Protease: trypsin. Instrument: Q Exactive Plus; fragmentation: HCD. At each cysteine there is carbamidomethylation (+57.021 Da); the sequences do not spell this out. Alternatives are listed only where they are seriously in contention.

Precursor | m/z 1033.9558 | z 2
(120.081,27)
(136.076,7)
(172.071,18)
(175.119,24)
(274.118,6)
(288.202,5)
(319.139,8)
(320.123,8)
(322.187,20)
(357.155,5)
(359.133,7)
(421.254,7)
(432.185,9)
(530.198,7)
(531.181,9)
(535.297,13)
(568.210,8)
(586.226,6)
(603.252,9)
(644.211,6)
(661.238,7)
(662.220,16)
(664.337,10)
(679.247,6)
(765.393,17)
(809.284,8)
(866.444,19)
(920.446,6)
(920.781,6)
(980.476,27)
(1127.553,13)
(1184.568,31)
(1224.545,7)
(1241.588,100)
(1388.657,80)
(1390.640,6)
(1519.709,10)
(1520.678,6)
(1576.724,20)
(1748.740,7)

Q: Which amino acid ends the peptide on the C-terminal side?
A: Residue: arginine (R).

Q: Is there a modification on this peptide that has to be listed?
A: None.

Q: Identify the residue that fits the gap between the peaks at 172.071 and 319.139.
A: Here the gap is 147.068, a match for phenylalanine (F) with its residue mass of 147.068.

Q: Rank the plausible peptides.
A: GNFGDGMFGGFNTTENVFR
Confidence in the match: 0.99
Close rivals: n/a

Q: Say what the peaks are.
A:
- imm(F), 120.081
- b2, 172.071
- y1, 175.119
- b3, 319.139
- int FGD, 320.123
- y2, 322.187
- b4-NH3, 359.133
- y3, 421.254
- b6-H2O, 530.198
- b6-NH3, 531.181
- y4, 535.297
- b7-H2O, 661.238
- b7-NH3, 662.220
- y5, 664.337
- b7, 679.247
- y6, 765.393
- b8-NH3, 809.284
- y7, 866.444
- y8, 980.476
- y9, 1127.553
- y10, 1184.568
- y11, 1241.588
- y12, 1388.657
- y13, 1519.709
- y14, 1576.724

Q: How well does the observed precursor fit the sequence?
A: The computed m/z is 1033.9549; the error is therefore +0.9 ppm.

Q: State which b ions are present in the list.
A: b2, b3 and b7.

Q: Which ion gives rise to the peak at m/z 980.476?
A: m/z 980.476 is labelled y8, which refers to the last 8 residues (NTTENVFR), charge 1+.